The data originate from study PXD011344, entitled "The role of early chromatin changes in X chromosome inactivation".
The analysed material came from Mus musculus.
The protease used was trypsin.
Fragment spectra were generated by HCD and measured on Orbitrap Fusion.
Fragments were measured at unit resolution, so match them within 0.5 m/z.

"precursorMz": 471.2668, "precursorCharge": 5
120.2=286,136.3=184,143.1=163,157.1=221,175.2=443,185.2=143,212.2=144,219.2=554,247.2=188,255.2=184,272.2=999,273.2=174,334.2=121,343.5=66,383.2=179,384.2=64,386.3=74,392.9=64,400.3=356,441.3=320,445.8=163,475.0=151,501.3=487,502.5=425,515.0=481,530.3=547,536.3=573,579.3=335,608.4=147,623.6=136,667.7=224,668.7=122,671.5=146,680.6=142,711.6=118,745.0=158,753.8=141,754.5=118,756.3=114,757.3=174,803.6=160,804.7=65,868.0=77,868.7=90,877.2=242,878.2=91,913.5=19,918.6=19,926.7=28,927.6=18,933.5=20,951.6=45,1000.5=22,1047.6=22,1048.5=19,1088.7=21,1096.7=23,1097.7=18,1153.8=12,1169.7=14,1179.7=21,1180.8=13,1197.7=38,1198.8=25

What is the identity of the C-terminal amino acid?
Arginine, written R.

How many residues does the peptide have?
20 residues in total.

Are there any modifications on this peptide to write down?
No, none.

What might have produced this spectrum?
FVIKRPELLTHSTTEVTQPR 0.99

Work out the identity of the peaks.
272.2 = y_2+, 219.2 = a_2+, 501.3 = y_4+, 175.2 = y_1+, 400.3 = y_3+, 877.2 = b_15++, 157.1 = y_1-H2O+, 247.2 = b_2+, 255.2 = y_2-NH3+, 383.2 = y_3-NH3+, 445.8 = b_11+++, 803.6 = b_14-H2O++, 475.0 = b_12+++, 711.6 = b_12++, 868.0 = b_15-H2O++, 386.3 = y_10+++, 384.2 = y_3-NH3+ 13C, 1197.7 = b_10+, 926.7 = b_16++, 1198.8 = b_10+ 13C, 1096.7 = b_9+, 1000.5 = y_9-H2O+, 1179.7 = b_10-H2O+, 1097.7 = b_9+ 13C

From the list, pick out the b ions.
b2, b9, b10, b11, b12, b15 and b16.